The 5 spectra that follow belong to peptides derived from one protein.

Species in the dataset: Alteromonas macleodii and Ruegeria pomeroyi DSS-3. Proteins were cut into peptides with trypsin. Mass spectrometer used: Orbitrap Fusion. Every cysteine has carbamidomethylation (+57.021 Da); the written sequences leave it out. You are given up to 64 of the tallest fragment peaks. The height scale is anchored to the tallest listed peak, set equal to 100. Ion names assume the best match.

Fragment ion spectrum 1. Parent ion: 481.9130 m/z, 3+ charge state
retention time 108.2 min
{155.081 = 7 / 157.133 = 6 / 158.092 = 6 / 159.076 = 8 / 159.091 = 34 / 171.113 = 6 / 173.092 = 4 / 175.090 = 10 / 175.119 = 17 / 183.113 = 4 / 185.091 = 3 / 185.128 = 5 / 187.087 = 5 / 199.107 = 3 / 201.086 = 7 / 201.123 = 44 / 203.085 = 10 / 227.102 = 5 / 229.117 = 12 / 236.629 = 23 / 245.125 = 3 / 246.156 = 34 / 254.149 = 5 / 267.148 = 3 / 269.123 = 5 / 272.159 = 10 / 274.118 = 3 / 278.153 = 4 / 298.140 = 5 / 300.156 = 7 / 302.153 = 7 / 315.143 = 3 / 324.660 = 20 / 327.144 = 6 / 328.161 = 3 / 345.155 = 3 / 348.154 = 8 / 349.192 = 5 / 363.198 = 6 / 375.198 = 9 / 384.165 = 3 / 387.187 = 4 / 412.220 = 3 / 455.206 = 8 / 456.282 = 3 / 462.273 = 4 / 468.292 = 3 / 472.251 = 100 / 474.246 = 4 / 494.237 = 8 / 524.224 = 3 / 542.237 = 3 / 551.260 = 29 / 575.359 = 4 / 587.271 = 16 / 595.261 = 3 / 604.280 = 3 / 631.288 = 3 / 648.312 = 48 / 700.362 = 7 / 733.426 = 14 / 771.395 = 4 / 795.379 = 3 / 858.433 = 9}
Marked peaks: 175.119 (y1 +R), 246.156 (y2 +A), 375.198 (y3 +E), 472.251 (y4 +P), 236.629 (y4 2+), 700.362 (y6 +LD), 771.395 (y7 +A), 858.433 (y8 +S), 315.143 (b3 +GAW), 158.092 (y1-NH3), 384.165 (b4-H2O), 455.206 (b5-H2O), 157.133 (internal AI-CO), 159.076 (internal SA), 173.092 (internal EA-CO), 183.113 (internal IS-H2O), 185.128 (internal AI), 199.107 (internal PE-CO), 201.086 (internal EA), 201.123 (internal IS), 227.102 (internal PE), 229.117 (internal LD), 254.149 (internal SAI-H2O), 272.159 (internal SAI), 274.118 (internal WS), 298.140 (internal PEA), 300.156 (internal ALD), 327.144 (internal AWS-H2O), 345.155 (internal AWS), 387.187 (internal SALD), 159.091 (imm. W)
Interpretation: GAWSAISALDPEAR
Confidence in the match: 0.99

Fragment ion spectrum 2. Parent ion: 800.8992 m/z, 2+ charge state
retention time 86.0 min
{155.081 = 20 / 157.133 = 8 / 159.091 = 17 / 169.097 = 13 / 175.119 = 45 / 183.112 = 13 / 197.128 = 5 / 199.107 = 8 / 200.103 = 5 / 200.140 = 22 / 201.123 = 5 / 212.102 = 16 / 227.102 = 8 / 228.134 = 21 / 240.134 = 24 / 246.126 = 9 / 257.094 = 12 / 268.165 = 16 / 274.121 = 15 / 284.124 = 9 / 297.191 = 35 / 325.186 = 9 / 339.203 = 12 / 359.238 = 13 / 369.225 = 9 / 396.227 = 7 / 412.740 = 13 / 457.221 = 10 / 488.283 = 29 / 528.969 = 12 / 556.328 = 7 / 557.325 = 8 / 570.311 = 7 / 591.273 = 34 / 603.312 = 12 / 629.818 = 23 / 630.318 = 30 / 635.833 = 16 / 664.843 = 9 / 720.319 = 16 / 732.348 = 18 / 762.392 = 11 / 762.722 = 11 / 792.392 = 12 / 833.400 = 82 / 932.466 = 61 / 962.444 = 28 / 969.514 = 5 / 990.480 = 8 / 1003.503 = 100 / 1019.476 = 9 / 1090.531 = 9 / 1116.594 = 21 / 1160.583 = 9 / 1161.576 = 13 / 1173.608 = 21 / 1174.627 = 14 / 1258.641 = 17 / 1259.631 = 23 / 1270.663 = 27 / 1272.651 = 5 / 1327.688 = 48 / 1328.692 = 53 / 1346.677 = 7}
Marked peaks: 175.119 (y1 +R), 359.238 (y3 +AL), 488.283 (y4 +E), 603.312 (y5 +D), 732.348 (y6 +E), 833.400 (y7 +T), 932.466 (y8 +V), 1003.503 (y9 +A), 1116.594 (y10 +L), 1173.608 (y11 +G), 1270.663 (y12 +P), 635.833 (y12 2+), 1327.688 (y13 +G), 274.121 (b2 +LC), 246.126 (a2), 792.392 (p-NH3 2+), 155.081 (internal GP), 183.112 (internal VT-H2O), 201.123 (internal VT), 212.102 (internal GPG), 268.165 (internal PGL), 325.186 (internal GPGL), 339.203 (internal PGLA), 1328.692 (y13 isotope)
Interpretation: LCGPGLAVTEDEALR
Confidence in the match: 0.99
Further peaks fit a co-eluting peptide: NLDPAKEIEPMMGR (2+, m/z 800.89): 228.134 (b2), 591.273 (y5), 720.319 (y6), 962.444 (y8), 1090.531 (y9), 1161.576 (y10)

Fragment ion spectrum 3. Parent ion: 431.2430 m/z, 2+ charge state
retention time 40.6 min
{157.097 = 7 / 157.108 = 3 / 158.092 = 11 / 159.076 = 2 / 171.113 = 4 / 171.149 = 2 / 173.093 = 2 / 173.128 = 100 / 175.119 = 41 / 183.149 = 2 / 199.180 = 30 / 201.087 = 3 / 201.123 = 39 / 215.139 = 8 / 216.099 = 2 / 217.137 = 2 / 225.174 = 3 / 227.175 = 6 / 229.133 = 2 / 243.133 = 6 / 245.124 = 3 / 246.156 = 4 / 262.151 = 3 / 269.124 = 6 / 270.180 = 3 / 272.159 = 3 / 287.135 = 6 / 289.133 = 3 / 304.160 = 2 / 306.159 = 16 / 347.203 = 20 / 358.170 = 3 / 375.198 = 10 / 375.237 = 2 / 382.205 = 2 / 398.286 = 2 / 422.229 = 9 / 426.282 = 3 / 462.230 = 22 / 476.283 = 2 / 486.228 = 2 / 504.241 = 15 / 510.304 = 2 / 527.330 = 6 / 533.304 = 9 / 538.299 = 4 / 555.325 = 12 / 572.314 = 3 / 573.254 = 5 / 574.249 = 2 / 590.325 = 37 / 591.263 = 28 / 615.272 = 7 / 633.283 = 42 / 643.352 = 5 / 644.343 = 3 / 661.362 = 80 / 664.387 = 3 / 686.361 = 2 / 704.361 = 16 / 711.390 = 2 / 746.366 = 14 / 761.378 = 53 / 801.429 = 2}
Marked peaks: 175.119 (y1 +R), 262.151 (y2 +S), 375.237 (y3 +I), 476.283 (y4 +T), 533.304 (y5 +G), 590.325 (y6 +G), 661.362 (y7 +A), 201.123 (b2 +SL), 272.159 (b3 +A), 157.108 (y1-H2O), 158.092 (y1-NH3), 245.124 (y2-NH3), 572.314 (y6-H2O), 643.352 (y7-H2O), 173.128 (a2), 159.076 (internal GT), 215.139 (internal TI), 216.099 (internal GGT), 287.135 (internal AGGT)
Interpretation: SLAGGTISR
Confidence in the match: 0.99
Further peaks fit a co-eluting peptide: VGLEDTAR (2+, m/z 430.73): 157.097 (b2), 246.156 (y2), 270.180 (b3), 347.203 (y3), 462.230 (y4), 704.361 (y6), 761.378 (y7)

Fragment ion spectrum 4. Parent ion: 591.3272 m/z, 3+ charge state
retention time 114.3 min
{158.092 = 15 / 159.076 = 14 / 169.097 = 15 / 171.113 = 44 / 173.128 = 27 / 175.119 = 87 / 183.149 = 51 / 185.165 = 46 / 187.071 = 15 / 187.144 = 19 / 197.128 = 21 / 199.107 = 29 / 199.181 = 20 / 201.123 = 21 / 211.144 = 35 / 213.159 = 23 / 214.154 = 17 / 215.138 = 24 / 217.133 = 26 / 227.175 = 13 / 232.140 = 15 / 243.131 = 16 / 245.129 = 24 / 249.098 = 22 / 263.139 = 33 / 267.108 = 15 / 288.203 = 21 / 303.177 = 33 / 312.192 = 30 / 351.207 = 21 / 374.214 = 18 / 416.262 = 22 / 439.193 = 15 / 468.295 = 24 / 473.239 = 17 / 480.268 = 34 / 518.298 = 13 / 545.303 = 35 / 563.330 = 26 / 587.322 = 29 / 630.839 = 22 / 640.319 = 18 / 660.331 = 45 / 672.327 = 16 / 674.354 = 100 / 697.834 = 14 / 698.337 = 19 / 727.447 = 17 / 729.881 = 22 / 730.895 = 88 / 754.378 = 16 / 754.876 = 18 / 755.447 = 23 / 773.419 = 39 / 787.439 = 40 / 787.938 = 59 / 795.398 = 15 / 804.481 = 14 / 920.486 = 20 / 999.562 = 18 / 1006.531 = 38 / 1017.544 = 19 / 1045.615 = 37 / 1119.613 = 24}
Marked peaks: 175.119 (y1 +R), 232.140 (y2 +G), 303.177 (y3 +A), 416.262 (y4 +I), 545.303 (y5 +E), 660.331 (y6 +D), 773.419 (y7 +L), 920.486 (y8 +F), 1017.544 (y9 +P), 468.295 (b4), 755.447 (b7 +LSS), 999.562 (b9 +PF), 158.092 (y1-NH3), 727.447 (a7), 312.192 (internal TPL), 473.239 (internal PFLD)
Interpretation: RTPLLSSPFLDEIAGR
Confidence in the match: 0.99

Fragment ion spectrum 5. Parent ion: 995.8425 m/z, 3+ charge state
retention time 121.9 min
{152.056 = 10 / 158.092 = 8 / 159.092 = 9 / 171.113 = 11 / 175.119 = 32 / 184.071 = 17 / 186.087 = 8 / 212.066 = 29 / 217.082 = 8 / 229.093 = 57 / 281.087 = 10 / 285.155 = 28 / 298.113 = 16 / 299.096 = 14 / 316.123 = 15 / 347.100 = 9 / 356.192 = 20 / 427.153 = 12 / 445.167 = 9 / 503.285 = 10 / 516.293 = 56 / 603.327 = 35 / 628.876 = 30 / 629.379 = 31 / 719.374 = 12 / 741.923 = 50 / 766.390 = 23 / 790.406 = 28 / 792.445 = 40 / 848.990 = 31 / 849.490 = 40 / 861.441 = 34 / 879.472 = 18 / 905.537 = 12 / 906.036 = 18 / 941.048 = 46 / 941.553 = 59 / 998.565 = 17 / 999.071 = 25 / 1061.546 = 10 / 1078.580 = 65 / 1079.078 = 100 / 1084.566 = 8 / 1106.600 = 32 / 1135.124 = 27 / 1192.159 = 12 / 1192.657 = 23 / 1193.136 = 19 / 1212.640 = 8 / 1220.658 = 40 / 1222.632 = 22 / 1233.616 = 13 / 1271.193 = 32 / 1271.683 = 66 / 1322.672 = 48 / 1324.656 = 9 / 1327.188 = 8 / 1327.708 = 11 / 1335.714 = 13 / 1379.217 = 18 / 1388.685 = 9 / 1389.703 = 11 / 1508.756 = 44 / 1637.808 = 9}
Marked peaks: 175.119 (y1 +R), 628.876 (y11 2+), 741.923 (y13 2+ +PE), 792.445 (y14 2+ +T), 848.990 (y15 2+ +L), 905.537 (y16 2+ +I), 941.048 (y17 2+ +A), 998.565 (y18 2+ +D), 1078.580 (y19 2+ +C), 1135.124 (y20 2+ +I), 1192.159 (y21 2+ +N), 1220.658 (y22 2+ +G), 1271.193 (y23 2+ +T), 1335.714 (y24 2+ +E), 1379.217 (y25 2+ +S), 229.093 (b2 +NN), 316.123 (b3 +S), 445.167 (b4 +E), 158.092 (y1-NH3), 1327.188 (y24-NH3 2+), 212.066 (b2-NH3), 298.113 (b3-H2O), 299.096 (b3-NH3), 427.153 (b4-H2O), 347.100 (internal CDA), 629.379 (y11 2+ isotope), 849.490 (y15 2+ isotope), 906.036 (y16 2+ isotope), 941.553 (y17 2+ isotope), 999.071 (y18 2+ isotope), 1079.078 (y19 2+ isotope), 1192.657 (y21 2+ isotope)
Interpretation: NNSETGNICDAILTPEPGRITFPILSR
Confidence in the match: 0.99
Further peaks fit a co-eluting peptide: GLNAQWTDGGLLYSPPFR (2+, m/z 996.50): 171.113 (b2), 285.155 (b3), 356.192 (b4), 516.293 (y4), 603.327 (y5), 766.390 (y6), 879.472 (y7), 1106.600 (y10), 1322.672 (y12), 1508.756 (y13)

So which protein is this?
Pyridoxal-phosphate dependent enzyme (SPOA0435, Q5LKE6, Ruegeria pomeroyi).

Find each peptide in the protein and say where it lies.
RTPLLSSPFLDEIAGR (20-35), GAWSAISALDPEAR (54-67), SLAGGTISR (216-224), NNSETGNICDAILTPEPGRITFPILSR (225-251), LCGPGLAVTEDEALR (252-266).

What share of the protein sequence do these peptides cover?
Of the 324 residues in the protein, the peptides cover 81, or 25%.